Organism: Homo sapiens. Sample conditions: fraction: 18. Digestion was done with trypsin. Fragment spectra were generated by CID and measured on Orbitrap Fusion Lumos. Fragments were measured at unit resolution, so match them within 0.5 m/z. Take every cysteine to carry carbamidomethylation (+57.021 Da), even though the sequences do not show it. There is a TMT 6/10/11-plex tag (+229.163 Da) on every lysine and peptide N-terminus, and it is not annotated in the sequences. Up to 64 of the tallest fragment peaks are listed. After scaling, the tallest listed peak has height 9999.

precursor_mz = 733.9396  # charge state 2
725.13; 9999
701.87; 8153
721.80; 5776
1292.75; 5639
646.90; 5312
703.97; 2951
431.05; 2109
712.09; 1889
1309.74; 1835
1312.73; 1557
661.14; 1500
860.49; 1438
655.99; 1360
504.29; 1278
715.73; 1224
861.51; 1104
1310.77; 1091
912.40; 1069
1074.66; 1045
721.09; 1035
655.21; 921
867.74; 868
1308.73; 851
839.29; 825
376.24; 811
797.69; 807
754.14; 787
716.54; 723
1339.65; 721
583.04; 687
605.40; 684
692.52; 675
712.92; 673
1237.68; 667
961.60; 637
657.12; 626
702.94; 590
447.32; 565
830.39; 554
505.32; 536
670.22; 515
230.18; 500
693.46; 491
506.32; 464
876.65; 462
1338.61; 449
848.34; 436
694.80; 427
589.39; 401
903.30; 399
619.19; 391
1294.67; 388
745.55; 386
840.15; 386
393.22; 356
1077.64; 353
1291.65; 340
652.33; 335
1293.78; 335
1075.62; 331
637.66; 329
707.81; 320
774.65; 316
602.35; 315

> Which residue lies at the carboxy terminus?
Arginine (R)

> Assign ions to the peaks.
y5 at 860.49, y5++ at 431.05, y6 +T at 961.60, y7 +L at 1074.66, b1 +Y at 393.22, b2 +L at 506.32, b7 at 1292.75, b7++ at 646.90, b3-H2O at 589.39, parent-H2O++ at 725.13, y7 13C at 1075.62, b7 13C at 1293.78

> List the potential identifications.
YLTNKVDR [0.95]

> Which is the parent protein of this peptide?
Phosphoribosylformylglycinamidine synthase (PFAS, O15067), residues 679 to 686.

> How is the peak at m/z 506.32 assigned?
The peak at m/z 506.32 belongs to b2, i.e. the first 2 residues (YL), charge 1+.

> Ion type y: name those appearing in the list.
y5, y6 and y7.